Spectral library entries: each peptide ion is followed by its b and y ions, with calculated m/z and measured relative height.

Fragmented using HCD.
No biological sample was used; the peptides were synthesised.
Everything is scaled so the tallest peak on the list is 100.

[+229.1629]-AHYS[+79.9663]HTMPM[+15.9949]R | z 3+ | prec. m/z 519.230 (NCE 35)
175.119  55% [y1]
219.637  13% [b2(2+)]
301.168  8% [b3(2+)]
301.207  24% [b1]
394.681  10% [y6(2+)]
419.207  35% [y3]
438.266  100% [b2]
550.248  28% [y4]
601.330  39% [b3]
651.295  46% [y5]

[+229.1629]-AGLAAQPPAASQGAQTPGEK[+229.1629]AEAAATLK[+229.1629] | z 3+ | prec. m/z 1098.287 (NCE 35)
301.207  9% [b1]
358.229  12% [b2]
376.276  18% [y1]
471.313  23% [b3]
489.360  7% [y2]
542.350  35% [b4]
590.407  10% [y3]
613.387  44% [b5]
661.445  8% [y4]
680.932  7% [y9(2+)]
732.482  7% [y5]
741.446  100% [b6]
745.453  1% [y10(2+)]
773.964  1% [y11(2+)]
803.519  11% [y6]
822.490  30% [y12(2+)]
838.498  3% [b7]
873.014  8% [y13(2+)]
932.561  6% [y7]
937.043  3% [y14(2+)]
972.562  4% [y15(2+)]
1001.073  5% [y16(2+)]
1003.599  8% [y8]
1006.588  4% [b9]
1065.102  2% [y17(2+)]
1077.625  5% [b10]
1108.618  5% [y18(2+)]
1144.137  4% [y19(2+)]
1145.631  2% [b20(2+)]
1179.655  2% [y20(2+)]
1228.182  8% [y21(2+)]
1245.671  1% [b22(2+)]
1276.708  36% [y22(2+)]
1281.190  1% [b23(2+)]
1292.716  2% [b12]
1340.737  1% [y23(2+)]
1349.737  1% [b13]
1360.856  4% [y9]
1376.256  1% [y24(2+)]
1411.774  1% [y25(2+)]
1420.775  1% [b14]
1548.833  3% [b15]
1643.973  20% [y12]
1649.881  2% [b16]
1745.021  3% [y13]

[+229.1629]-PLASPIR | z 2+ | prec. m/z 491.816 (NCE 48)
175.119  100% [y1]
288.203  2% [y2]
327.223  9% [b1]
385.256  17% [y3]
440.307  44% [b2]
472.288  8% [y4]
511.344  53% [b3]
543.325  9% [y5]
598.376  43% [b4]
656.409  5% [y6]
695.429  1% [b5]

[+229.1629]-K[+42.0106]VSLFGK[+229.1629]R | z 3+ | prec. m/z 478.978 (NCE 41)
175.119  79% [y1]
200.642  17% [b1(2+)]
293.692  28% [b3(2+)]
295.203  15% [y3(2+)]
400.276  100% [b1]
468.795  16% [y6(2+)]
499.344  45% [b2]
518.329  54% [y7(2+)]
586.376  93% [b3]
630.908  35% [b7(2+)]
699.460  37% [b4]
736.467  12% [y4]
936.583  28% [y6]
1035.651  27% [y7]

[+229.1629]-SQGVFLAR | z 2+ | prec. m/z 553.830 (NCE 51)
175.119  70% [y1]
246.156  10% [y2]
317.202  20% [b1]
359.240  6% [y3]
445.261  26% [b2]
502.282  100% [b3]
506.309  5% [y4]
601.351  53% [b4]
605.377  1% [y5]
662.398  4% [y6]
748.419  12% [b5]
790.457  1% [y7]

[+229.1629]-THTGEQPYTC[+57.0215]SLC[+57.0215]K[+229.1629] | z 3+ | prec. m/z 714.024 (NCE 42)
234.642  16% [b2(2+)]
268.657  5% [y2(2+)]
285.166  21% [b3(2+)]
313.677  30% [b4(2+)]
331.218  34% [b1]
376.276  62% [y1]
378.198  58% [b5(2+)]
442.227  90% [b6(2+)]
468.277  63% [b2]
490.754  10% [b7(2+)]
536.306  100% [y2]
569.324  26% [b3]
626.346  24% [b4]
649.390  32% [y3]
736.422  38% [y4]
755.389  65% [b5]
883.447  47% [b6]
896.453  21% [y5]
980.500  2% [b7]
997.501  20% [y6]
1143.563  2% [b8]
1160.564  4% [y7]

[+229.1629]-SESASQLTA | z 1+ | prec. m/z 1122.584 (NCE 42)
191.103  4% [y2]
317.202  55% [b1]
446.245  86% [b2]
533.277  100% [b3]
604.314  57% [b4]
691.346  49% [b5]
819.405  28% [b6]
932.489  5% [b7]

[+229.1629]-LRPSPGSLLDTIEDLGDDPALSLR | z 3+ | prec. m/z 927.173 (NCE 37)
175.119  8% [y1]
288.203  2% [y2]
328.708  1% [y6(2+)]
343.254  2% [b1]
375.235  5% [y3]
462.777  8% [b7(2+)]
488.319  3% [y4]
499.355  3% [b2]
519.319  14% [b8(2+)]
559.356  2% [y5]
575.861  13% [b9(2+)]
633.374  80% [b10(2+)]
656.409  100% [y6]
683.898  29% [b11(2+)]
740.440  6% [b12(2+)]
771.436  11% [y7]
804.962  8% [b13(2+)]
837.514  1% [b6]
862.475  27% [b14(2+)]
886.463  3% [y8]
919.017  2% [b15(2+)]
924.546  4% [b7]
943.484  16% [y9]
1005.041  2% [b17(2+)]
1037.630  5% [b8]
1056.568  9% [y10]
1062.555  4% [b18(2+)]
1150.715  3% [b9]
1171.595  8% [y11]
1265.741  9% [b10]
1300.638  9% [y12]
1366.789  3% [b11]
1413.722  2% [y13]
1514.770  2% [y14]
1629.797  1% [y15]
1723.943  1% [b14]

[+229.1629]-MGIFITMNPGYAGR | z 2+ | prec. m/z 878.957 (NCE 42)
175.119  54% [y1]
232.140  16% [y2]
303.178  10% [y3]
361.211  49% [b1]
418.232  100% [b2]
466.241  7% [y4]
523.262  6% [y5]
531.316  77% [b3]
620.315  53% [y6]
678.385  72% [b4]
734.358  11% [y7]
791.469  33% [b5]
865.398  13% [y8]
892.516  29% [b6]
966.446  19% [y9]
1023.557  7% [b7]
1079.530  13% [y10]
1137.600  10% [b8]
1226.599  14% [y11]
1396.704  10% [y13]

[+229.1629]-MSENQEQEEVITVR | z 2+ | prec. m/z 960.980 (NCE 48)
175.119  100% [y1]
274.187  20% [y2]
361.211  74% [b1]
375.235  16% [y3]
448.243  43% [b2]
488.319  9% [y4]
577.285  52% [b3]
587.388  15% [y5]
691.328  38% [b4]
716.430  7% [y6]
819.387  24% [b5]
845.473  2% [y7]
948.429  19% [b6]
973.531  2% [y8]
1076.488  5% [b7]
1205.531  4% [b8]
1334.573  2% [b9]